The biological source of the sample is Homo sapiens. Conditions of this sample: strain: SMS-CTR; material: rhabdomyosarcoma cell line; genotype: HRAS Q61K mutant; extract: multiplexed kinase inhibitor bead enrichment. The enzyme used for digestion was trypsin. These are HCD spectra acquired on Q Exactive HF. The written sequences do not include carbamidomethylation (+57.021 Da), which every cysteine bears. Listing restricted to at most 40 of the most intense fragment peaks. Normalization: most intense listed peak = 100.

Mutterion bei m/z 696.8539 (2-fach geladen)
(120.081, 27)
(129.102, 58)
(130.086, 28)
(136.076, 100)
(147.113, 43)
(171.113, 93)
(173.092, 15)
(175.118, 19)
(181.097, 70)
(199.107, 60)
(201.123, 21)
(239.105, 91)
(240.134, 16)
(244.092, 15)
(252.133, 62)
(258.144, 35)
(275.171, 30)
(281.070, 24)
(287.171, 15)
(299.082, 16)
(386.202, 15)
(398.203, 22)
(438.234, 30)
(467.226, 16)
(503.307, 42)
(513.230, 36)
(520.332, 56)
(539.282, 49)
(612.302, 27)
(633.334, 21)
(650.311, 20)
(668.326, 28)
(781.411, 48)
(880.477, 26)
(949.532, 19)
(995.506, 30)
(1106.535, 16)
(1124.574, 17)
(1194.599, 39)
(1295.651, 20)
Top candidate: PTAQDVLETYQK
ID confidence: high, 99%
Next best: n/a
Molecular formula: C61H97N15O22 | Calculated monoisotopic mass: 1391.6933 Da | Bonds covered: 10 of 11 | Organism: Homo sapiens | Stretches of unproven order: A3-Q4
Annotation: 129.102 y1-H2O | 130.086 y1-NH3 | 136.076 Y immonium | 147.113 y1 | 171.113 a2 | 173.092 int. TA | 181.097 b2-H2O | 199.107 b2 | 244.092 int. QD | 252.133 b3-H2O | 258.144 y2-NH3 | 275.171 y2 | 398.203 b4 | 438.234 y3 | 513.230 b5 | 539.282 y4 | 612.302 b6 | 650.311 y5-H2O | 668.326 y5 | 781.411 y6 | 880.477 y7 | 995.506 y8 | 1106.535 y9-NH3 | 1194.599 y10 | 1295.651 y11